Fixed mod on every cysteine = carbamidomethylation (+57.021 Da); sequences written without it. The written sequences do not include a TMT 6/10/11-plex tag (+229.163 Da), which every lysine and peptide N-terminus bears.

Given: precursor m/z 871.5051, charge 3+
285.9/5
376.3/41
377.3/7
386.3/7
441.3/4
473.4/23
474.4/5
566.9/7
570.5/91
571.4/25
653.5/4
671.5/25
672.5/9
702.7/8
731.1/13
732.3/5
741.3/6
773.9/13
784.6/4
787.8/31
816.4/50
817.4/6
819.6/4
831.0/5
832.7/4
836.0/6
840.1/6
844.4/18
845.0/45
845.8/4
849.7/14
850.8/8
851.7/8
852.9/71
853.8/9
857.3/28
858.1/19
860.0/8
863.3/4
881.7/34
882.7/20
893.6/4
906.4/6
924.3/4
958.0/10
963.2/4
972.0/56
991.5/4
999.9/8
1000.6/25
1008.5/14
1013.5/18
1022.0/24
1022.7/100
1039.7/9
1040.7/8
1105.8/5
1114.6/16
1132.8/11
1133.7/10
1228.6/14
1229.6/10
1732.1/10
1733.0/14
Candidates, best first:
1. RPPTPAPWPSSGLGTPLTPPK, firm, 99%
Chemical formula: C116[13C]8H196N28[15N]2O31
Calculated mass: 2611.4892 Da
Precursor mass error: +1.6 ppm
Share of listed intensity explained: 48%
Bond coverage: 13 of 20
From protein: SH3KBP1-binding protein 1 (SHKBP1, Q8TBC3)
Protein positions: 679-699
Species: Homo sapiens
Measured neutral mass: 2611.493 Da
Interpreted peaks:
285.9/5 y3++
376.3/41 y1
377.3/7 y1 isotope
386.3/7 b1
441.3/4 y6++
473.4/23 y2
474.4/5 y2 isotope
566.9/7 b8++
570.5/91 y3
571.4/25 y3 isotope
653.5/4 unknown
671.5/25 y4
672.5/9 y4 isotope
702.7/8 b11++
731.1/13 b12++
732.3/5 unknown
741.3/6 y13++
773.9/13 unknown
784.6/4 y5
787.8/31 b13++
816.4/50 b14++
817.4/6 unknown
819.6/4 unknown
831.0/5 unknown
832.7/4 unknown
836.0/6 unknown
840.1/6 unknown
844.4/18 unknown
845.0/45 unknown
845.8/4 unknown
849.7/14 b6
850.8/8 b6 isotope
851.7/8 unknown
852.9/71 unknown
853.8/9 unknown
857.3/28 unknown
858.1/19 unknown
860.0/8 unknown
863.3/4 unknown
881.7/34 y6
882.7/20 unknown
893.6/4 unknown
906.4/6 unknown
924.3/4 unknown
958.0/10 unknown
963.2/4 unknown
972.0/56 unknown
991.5/4 unknown
999.9/8 unknown
1000.6/25 unknown
1008.5/14 unknown
1013.5/18 b18-H2O++ or b18-NH3++
1022.0/24 b18++
1022.7/100 unknown
1039.7/9 y8
1040.7/8 y8 isotope
1105.8/5 unknown
1114.6/16 y20++ or b8-H2O
1132.8/11 b8
1133.7/10 b8 isotope
1228.6/14 unknown
1229.6/10 unknown
1732.1/10 b15
1733.0/14 unknown

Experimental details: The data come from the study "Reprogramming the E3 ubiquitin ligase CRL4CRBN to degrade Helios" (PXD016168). Origin (species): Homo sapiens. Sample details: run type: fraction series; strain: Jurkat; material: cells; health: T-cell acute lymphoblastic leukemia cell line; time: 4 hours; tmt channels: vehicle (DMSO) x3, ALV1 1 µM, ALV2 1 µM; fraction: 18. Enzyme: trypsin. How were the spectra acquired? On Orbitrap Fusion Lumos, using CID. Fragment tolerance: 0.5 m/z.